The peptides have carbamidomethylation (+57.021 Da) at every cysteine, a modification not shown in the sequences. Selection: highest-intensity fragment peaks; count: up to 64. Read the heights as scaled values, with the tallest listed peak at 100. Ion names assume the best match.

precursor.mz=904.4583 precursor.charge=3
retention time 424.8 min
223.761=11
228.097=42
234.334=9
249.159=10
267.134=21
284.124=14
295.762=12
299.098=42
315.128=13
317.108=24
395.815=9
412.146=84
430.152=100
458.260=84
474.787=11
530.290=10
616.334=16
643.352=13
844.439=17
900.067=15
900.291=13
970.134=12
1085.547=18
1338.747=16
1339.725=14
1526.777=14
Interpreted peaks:
- 458.260: y4
- 616.334: y6 +SA
- 844.439: y8 +DI
- 1338.747: y13
- 1526.777: y15 +GM
- 228.097: b2 +(+42.01)-AN
- 315.128: b3 +S
- 430.152: b4 +D
- 412.146: b4-H2O
- 284.124: internal PEG
- 299.098: internal NSD-H2O
- 317.108: internal NSD
Best match: (+42.01)-ANSDIPEGVLFGMGNPLLDISAPVDK 90%
Molecular formula: C120H191N29O40S
Monoisotopic mass: 2710.3524 Da
Cleavages seen: 8 of 25
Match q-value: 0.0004

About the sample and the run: The sample under study is from Trichoplax sp. H2. Proteins were proteolysed with trypsin. The instrument was Q Exactive, and the fragmentation method was HCD.